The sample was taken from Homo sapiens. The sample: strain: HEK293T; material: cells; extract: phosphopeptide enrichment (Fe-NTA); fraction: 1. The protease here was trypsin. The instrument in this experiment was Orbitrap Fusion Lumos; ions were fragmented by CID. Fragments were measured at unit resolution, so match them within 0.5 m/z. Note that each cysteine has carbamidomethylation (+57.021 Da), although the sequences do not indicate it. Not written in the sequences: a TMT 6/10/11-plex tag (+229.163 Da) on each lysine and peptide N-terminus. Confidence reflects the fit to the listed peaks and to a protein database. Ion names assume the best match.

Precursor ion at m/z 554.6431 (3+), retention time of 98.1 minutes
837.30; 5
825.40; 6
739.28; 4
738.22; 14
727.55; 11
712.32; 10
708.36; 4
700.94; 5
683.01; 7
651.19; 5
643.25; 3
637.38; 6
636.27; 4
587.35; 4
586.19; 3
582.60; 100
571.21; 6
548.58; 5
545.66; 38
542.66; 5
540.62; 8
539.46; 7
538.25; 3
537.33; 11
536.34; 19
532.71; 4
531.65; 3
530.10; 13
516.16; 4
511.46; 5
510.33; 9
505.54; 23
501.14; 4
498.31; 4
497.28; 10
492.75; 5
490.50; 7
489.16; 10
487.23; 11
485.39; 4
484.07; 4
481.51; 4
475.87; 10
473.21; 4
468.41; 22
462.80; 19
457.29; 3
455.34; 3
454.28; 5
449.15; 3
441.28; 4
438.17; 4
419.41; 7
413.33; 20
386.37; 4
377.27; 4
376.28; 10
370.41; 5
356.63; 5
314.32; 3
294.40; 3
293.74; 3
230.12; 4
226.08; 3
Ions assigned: 413.33 (b6²⁺), 462.80 (b7²⁺), 475.87 (y8²⁺), 487.23 (b3), 497.28 (b8-H3PO4²⁺), 545.66 (b9-H3PO4²⁺), 571.21 (y5), 712.32 (b5), 738.22 (y6), 825.40 (b6), 837.30 (y7)
Possible identities:
1. GSLPQLVS[+79.9663]PIVSR, probability 0.99
Mods: phosphorylation on S8
Formula: C68[13C]4H126N18[15N]O23P
Monoisotopic mass: 1660.9116 Da
Precursor error: -2.5 ppm
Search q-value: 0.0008
Protein match: Multiple PDZ domain protein (MPDZ, O75970)
Position in protein: 223-235